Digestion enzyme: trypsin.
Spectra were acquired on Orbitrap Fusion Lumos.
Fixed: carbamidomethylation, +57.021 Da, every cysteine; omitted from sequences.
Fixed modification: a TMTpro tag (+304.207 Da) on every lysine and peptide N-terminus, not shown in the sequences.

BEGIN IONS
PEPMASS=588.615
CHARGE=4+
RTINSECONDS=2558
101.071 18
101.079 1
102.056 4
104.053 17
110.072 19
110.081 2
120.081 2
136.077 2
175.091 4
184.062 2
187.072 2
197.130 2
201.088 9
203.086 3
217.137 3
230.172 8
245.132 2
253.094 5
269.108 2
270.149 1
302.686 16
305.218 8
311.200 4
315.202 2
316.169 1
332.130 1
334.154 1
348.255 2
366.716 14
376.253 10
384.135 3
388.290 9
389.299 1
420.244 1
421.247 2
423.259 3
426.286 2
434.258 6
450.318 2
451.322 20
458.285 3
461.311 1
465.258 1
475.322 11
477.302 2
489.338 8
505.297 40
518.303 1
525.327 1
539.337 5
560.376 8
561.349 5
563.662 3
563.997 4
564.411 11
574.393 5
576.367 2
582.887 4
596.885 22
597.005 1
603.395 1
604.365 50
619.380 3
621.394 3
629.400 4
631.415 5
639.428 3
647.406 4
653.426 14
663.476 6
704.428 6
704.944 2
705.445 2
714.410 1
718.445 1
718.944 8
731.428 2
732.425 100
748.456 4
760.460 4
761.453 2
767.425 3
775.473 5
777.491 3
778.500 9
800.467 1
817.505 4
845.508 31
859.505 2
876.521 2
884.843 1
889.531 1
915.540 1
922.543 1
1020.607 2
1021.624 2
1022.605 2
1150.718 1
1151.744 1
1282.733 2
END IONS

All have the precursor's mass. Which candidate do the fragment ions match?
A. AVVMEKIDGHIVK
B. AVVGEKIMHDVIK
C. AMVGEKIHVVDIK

(B)

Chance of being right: 99%
Ions assigned: 102.056 (imm E) | 104.053 (imm M) | 110.072 (imm H) | 305.218 (intact tag) | 348.255 (a1) | 376.253 (b1) | 384.135 (internal MHD) | 451.322 (y1) | 458.285 (y5²⁺) | 475.322 (b2) | 525.327 (b9³⁺) | 563.662 (b10³⁺) | 563.997 (b10³⁺ isotope) | 564.411 (y2) | 574.393 (b3) | 596.885 (b6²⁺) | 619.380 (internal GEK) | 631.415 (b4) | 653.426 (b7²⁺) | 663.476 (y3) | 718.445 (internal VGEK) | 718.944 (b8²⁺) | 760.460 (b5) | 778.500 (y4) | 889.531 (y10²⁺)